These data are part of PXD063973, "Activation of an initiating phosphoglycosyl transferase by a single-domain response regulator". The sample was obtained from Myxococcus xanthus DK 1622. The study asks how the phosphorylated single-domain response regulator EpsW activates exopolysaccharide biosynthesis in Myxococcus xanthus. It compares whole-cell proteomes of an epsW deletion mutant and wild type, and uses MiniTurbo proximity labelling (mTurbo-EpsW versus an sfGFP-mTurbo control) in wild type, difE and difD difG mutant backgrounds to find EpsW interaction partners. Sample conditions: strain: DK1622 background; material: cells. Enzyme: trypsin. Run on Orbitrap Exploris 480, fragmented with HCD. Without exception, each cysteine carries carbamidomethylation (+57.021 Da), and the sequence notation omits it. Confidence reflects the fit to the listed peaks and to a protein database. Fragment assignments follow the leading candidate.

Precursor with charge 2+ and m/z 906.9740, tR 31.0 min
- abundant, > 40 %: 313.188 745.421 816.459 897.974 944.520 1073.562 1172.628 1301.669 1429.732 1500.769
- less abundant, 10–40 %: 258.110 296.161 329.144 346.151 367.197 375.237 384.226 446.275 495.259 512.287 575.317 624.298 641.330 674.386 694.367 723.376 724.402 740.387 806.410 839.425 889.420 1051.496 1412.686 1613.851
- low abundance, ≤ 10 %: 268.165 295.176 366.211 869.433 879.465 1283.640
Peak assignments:
- y3, 375.237
- y4, 446.275
- y5, 575.317
- y6, 674.386
- y7, 745.421
- y8, 816.459
- y9, 944.520
- y10, 1073.562
- y11, 1172.628
- y12, 1301.669
- y13, 1429.732
- y14, 1500.769
- y15, 1613.851
- b3, 313.188
- b4, 384.226
- b5, 512.287
- b6, 641.330
- b7, 740.387
- b8, 869.433
- b3-H2O, 295.176
- b3-NH3, 296.161
- b4-H2O, 366.211
- b4-NH3, 367.197
- b5-NH3, 495.259
- b6-NH3, 624.298
- b7-NH3, 723.376
- p-H2O 2+, 897.974
- int(QE), 258.110
- int(AQE), 329.144
Rank 1: QAIAQEVEQAAVEATVR (99%)
Mods: none
Molecular formula: C76H129N23O28
Calculated monoisotopic mass: 1811.9377 Da
Mass error: -2.4 ppm
Cleavages seen: 13 of 16
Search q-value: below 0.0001
From protein: Serine/threonine protein kinase (MXAN_7371, Q1CVU5)
Residues: 335-351
Species: Myxococcus xanthus
Neutral mass: 1811.933 Da
Order not shown by the fragments: Q1-A2, T15-R17